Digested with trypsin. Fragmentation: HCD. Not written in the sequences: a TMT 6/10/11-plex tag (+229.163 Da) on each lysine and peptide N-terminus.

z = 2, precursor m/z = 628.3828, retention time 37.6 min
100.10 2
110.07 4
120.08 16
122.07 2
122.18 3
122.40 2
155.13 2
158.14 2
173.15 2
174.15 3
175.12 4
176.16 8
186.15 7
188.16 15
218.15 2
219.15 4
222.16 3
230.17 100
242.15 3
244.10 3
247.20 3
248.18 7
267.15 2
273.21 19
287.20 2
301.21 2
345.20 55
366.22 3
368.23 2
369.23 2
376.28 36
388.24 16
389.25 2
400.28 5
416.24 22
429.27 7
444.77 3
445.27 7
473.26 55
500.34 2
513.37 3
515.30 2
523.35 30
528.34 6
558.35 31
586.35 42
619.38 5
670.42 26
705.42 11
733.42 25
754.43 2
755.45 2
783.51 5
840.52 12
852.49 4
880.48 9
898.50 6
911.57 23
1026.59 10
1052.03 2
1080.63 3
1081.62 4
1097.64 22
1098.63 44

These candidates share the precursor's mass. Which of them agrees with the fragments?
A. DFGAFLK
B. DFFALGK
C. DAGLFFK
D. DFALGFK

(C)

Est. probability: 0.99
Fragment assignments:
120.08  imm. F
230.17  intact tag
242.15  internal-AGL
345.20  b1
376.28  y1
388.24  a2
416.24  b2
445.27  a3
473.26  b3
523.35  y2
558.35  a4
586.35  b4
619.38  parent-18^2
670.42  y3
705.42  a5
733.42  b5
783.51  y4
840.52  y5
852.49  a6
880.48  b6
911.57  y6